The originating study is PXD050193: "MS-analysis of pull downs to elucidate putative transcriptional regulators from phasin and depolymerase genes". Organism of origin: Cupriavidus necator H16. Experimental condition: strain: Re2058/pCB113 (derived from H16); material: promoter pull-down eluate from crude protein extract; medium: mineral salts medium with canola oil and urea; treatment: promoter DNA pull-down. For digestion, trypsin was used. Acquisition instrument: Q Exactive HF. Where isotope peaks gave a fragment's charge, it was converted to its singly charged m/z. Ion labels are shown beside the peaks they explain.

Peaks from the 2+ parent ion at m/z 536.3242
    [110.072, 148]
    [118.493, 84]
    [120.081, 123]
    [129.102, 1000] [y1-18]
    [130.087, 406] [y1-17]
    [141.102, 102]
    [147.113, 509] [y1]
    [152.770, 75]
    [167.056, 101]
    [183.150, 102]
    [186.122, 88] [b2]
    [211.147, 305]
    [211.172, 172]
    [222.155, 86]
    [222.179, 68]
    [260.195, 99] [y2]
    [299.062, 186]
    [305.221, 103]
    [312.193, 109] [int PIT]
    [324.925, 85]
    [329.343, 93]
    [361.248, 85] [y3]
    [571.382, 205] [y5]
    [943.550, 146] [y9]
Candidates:
- KGDTVPITLK (0.99)
PTMs: none
Calculated mass: 1070.6336 Da
Explained intensity: 59%
Bonds covered: 6 of 9
Neutral mass: 1070.634 Da
Residues whose order the peaks leave open: D3-V5, P6-I7